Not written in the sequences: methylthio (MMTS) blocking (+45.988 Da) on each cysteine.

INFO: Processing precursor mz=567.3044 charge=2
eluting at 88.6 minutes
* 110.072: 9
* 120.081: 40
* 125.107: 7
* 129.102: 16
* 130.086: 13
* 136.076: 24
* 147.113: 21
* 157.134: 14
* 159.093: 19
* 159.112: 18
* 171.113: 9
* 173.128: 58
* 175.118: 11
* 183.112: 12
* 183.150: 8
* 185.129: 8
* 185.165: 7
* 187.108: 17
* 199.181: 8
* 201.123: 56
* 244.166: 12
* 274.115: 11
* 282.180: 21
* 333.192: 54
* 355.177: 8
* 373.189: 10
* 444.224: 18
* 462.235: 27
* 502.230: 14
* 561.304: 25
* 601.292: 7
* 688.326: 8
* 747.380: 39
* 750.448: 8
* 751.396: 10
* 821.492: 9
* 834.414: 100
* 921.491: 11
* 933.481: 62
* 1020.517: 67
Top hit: LSVSWVEWK [almost certain]
Modified residues: none
Calculated monoisotopic mass: 1132.5917 Da
Intensity explained: 75%
Protein match: Perilipin (Plin2, A0A8I6AJ35)
Measured neutral mass: 1132.594 Da
Peak assignments: {"y_1-H2O": 129.102, "y_1-NH3": 130.086, "y_1": 147.113, "W immonium": 159.093, "SV-CO internal": 159.112, "a_2": 173.128, "b_2-H2O": 183.112, "SV internal": 187.108, "b_2": 201.123, "b_3-H2O": 282.180, "y_2": 333.192, "VSW-H2O internal": 355.177, "VSW internal": 373.189, "y_3-H2O": 444.224, "y_3": 462.235, "SWVE internal": 502.230, "y_4": 561.304, "y_5": 747.380, "y_6": 834.414, "y_7": 933.481, "y_8": 1020.517}

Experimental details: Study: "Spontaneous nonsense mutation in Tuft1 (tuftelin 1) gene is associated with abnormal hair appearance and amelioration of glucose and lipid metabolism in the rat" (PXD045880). Source species: Rattus norvegicus. Experimental condition: strain: BXH6 recombinant inbred; material: liver; genotype: Tuft1 nonsense mutant. The digestion used trypsin. Fragment spectra were generated by HCD and measured on Orbitrap Exploris 480.